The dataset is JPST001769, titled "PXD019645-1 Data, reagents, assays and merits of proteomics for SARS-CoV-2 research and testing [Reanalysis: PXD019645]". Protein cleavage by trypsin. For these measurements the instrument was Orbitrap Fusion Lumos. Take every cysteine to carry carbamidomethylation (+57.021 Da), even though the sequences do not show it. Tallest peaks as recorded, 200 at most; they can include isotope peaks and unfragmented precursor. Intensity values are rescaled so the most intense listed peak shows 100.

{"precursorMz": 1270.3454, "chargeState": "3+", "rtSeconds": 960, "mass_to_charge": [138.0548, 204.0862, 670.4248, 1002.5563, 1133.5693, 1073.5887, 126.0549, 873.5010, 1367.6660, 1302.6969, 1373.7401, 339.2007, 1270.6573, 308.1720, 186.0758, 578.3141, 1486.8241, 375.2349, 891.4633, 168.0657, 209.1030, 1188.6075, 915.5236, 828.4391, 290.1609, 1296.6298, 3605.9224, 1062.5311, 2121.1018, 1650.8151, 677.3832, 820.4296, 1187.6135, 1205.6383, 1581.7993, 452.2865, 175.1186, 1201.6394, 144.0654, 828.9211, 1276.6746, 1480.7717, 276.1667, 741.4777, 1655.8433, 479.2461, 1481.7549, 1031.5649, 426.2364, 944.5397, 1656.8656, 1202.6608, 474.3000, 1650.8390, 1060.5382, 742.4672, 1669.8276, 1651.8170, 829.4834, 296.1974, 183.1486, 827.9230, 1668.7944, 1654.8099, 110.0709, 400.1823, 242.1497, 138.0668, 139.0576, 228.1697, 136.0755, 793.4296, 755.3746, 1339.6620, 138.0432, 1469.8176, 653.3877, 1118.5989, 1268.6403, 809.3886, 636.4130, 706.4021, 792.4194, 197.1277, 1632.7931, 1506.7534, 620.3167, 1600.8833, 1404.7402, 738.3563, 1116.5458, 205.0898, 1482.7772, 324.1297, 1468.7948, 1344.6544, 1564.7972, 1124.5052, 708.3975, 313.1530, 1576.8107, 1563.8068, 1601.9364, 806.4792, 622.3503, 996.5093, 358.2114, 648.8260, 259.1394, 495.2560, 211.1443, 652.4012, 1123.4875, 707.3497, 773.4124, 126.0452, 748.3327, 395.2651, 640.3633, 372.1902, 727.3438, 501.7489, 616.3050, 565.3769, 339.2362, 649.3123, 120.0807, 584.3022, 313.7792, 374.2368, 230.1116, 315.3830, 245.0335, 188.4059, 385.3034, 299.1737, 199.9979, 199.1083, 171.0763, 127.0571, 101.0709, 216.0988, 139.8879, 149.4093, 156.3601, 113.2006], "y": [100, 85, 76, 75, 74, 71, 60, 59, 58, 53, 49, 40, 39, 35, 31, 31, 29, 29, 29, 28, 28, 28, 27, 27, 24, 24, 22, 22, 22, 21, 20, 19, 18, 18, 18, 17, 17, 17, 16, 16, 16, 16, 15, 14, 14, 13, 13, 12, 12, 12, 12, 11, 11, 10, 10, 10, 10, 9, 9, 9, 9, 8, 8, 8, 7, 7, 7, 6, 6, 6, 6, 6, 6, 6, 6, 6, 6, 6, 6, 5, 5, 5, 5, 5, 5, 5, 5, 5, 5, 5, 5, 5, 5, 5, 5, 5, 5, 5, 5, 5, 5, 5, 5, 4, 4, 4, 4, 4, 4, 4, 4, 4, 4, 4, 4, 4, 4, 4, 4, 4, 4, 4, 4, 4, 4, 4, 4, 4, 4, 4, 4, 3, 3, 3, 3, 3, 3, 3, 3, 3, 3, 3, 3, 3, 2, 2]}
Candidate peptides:
  HAVPTNSLAGNAYALTSPLQLLATQASSSAPVVVTR and O-linked sugar of composition HexNAc1 (+203.079 Da), position not fixed by the fragments - high
Precursor neutral mass: 3808.014 Da
Fragment annotation: 175.12 y1 | 276.17 y2 | 375.23 y3 | 474.30 y4 | 670.42 y6 | 915.52 y9 | 1002.56 y10 | 1073.59 y11 | 1201.64 y12 | 1302.70 y13 | 1373.74 y14 | 1486.82 y15 | 209.10 b2 | 308.17 b3 | 620.32 b6 | 820.43 b8 | 891.46 b9 | 1062.53 b11 | 1133.57 b12 | 1296.63 b13 | 1367.67 b14 | 1581.80 b16 | 1468.79 y15-H2O | 290.16 b3-H2O | 1116.55 b12-NH3 | 1563.81 b16-H2O | 1650.82 b17-H2O | 1268.64 a13 | 138.05 HexNAc fragment oxonium | 144.07 HexNAc fragment oxonium | 168.07 HexNAc-2H2O oxonium | 186.08 HexNAc-H2O oxonium | 204.09 HexNAc oxonium | 3605.92 Y0 | 183.15 int(PL-CO) | 197.13 int(VP) | 199.11 int(PT) | 211.14 int(PL) | 216.10 int(TN) | 230.11 int(TQ) | 242.15 int(LQ) | 296.20 int(PVV) | 313.15 int(PTN) | 339.20 int(PLQ) | 372.19 int(ATQA) | 395.27 int(PVVV) | 400.18 int(PTNS) | 426.24 int(SPLQ) | 452.29 int(PLQL) | 584.30 int(PTNSLA) | 101.07 Q immonium | 110.07 H immonium | 136.08 Y immonium | 139.06 HexNAc fragment oxonium M+1 | 205.09 HexNAc oxonium M+1 | 1564.80 b16-H2O M+1 | 1651.82 b17-H2O M+1